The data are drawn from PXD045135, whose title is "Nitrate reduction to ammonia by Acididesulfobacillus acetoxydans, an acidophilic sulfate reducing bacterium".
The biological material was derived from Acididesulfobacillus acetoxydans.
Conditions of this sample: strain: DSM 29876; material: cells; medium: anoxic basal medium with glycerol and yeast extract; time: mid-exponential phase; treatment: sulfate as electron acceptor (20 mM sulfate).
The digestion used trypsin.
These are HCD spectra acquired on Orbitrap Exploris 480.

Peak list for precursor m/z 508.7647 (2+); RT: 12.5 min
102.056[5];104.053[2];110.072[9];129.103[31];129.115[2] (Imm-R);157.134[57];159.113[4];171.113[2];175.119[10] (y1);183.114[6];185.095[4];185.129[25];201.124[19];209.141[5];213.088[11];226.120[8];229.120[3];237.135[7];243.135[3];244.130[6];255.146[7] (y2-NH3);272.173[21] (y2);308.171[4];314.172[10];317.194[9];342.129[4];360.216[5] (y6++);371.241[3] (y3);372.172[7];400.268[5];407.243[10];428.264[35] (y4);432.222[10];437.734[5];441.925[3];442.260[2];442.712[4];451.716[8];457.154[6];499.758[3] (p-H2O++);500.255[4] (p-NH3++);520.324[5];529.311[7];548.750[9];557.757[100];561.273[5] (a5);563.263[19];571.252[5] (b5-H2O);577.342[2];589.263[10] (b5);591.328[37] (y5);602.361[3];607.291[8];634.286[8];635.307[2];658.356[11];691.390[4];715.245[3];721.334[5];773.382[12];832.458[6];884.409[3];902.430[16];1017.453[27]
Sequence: [Gln->pyro-Glu]-QADKYGVPR - 0.99
PTMs: cyclisation to pyroglutamate on the N-terminus
Formula: C45H69N13O14
Calculated monoisotopic mass: 1015.5087 Da
Error: +6.0 ppm
Explained intensity: 21%
Cleavages seen: 6 of 8
Taxon: Acididesulfobacillus acetoxydans
Stretches of unproven order: Q1-D3
Probably mixed in: HVAVIGGGNSAMDAAR, 3+, precursor 509.26. Ions: b2 at 237.135, b3 at 308.171, y3 at 317.194, b4 at 407.243, y4 at 432.222, b5 at 520.324, y5 at 563.263, b8 at 691.390, y7 at 721.334